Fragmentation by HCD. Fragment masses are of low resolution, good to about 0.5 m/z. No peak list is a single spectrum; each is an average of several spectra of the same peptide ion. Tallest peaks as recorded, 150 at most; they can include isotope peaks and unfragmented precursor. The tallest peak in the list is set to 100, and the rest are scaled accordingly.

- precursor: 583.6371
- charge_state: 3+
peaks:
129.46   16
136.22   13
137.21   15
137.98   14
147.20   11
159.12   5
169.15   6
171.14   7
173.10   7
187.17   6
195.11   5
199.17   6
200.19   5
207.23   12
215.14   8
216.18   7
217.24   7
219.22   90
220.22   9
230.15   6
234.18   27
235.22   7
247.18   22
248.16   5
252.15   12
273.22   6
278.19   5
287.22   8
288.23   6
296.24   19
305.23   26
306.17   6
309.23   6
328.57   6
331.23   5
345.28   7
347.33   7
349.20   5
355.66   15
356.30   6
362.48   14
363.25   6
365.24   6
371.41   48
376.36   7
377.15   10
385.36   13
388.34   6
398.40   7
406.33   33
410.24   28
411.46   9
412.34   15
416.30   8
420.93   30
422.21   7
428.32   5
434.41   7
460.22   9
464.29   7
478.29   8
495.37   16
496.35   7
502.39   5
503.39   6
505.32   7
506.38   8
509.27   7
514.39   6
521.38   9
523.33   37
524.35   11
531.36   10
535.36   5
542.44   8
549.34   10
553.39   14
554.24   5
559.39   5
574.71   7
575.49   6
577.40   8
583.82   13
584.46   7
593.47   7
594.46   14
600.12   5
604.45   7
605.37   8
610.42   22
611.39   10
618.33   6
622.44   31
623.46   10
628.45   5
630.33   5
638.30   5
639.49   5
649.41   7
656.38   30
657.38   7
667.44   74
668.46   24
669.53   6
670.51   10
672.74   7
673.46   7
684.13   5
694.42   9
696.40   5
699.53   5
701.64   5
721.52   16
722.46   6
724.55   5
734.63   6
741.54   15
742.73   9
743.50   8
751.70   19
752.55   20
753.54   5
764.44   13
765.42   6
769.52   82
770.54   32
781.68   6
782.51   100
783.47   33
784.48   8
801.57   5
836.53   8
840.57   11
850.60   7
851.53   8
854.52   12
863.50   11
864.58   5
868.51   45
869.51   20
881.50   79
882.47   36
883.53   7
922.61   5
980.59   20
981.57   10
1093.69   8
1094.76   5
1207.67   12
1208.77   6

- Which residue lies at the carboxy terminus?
  Lysine, symbol K.

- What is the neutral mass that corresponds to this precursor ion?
  The neutral mass is 1747.889 Da, from (m/z − 1.00728) × 3.

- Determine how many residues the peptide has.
  17 residues.

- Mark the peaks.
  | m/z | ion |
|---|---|
| 147.20 | y1 +K |
| 234.18 | y2 +S |
| 305.23 | y3 +A |
| 406.33 | y4 +T |
| 553.39 | y5 +F |
| 610.42 | y6 +G |
| 667.44 | y7 +G |
| 782.51 | y8 +D |
| 881.50 | y9 +V |
| 980.59 | y10 +V |
| 1093.69 | y11 +L |
| 1207.67 | y12 +N |
| 604.45 | y12 2+ |
| 247.18 | b2 +FV |
| 656.38 | b6 |
| 769.52 | b7 +L |
| 385.36 | b7 2+ |
| 868.51 | b8 +V |
| 287.22 | y3-H2O |
| 535.36 | y5-H2O |
| 649.41 | y7-H2O |
| 764.44 | y8-H2O |
| 863.50 | y9-H2O |
| 219.22 | a2 |
| 554.24 | y5 M+1 |
| 611.39 | y6 M+1 |
| 657.38 | b6 M+1 |
| 668.46 | y7 M+1 |
| 770.54 | b7 M+1 |
| 783.47 | y8 M+1 |
| 864.58 | y9-H2O M+1 |
| 869.51 | b8 M+1 |
| 882.47 | y9 M+1 |
| 981.57 | y10 M+1 |
| 1094.76 | y11 M+1 |
| 1208.77 | y12 M+1 |

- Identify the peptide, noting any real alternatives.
  - FVTGHNLVVDGGFTASK, probability 0.99

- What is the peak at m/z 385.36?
  The signal at m/z 385.36 corresponds to b7 2+, namely the first 7 residues (FVTGHNL), charge 2+.

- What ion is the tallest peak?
  m/z 782.51 is due to y8, that is, the last 8 residues (DGGFTASK), charge 1+.

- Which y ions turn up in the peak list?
  y1, y2, y3, y4, y5, y6, y7, y8, y9, y10, y11 and y12.

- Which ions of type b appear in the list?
  b2, b6, b7 and b8.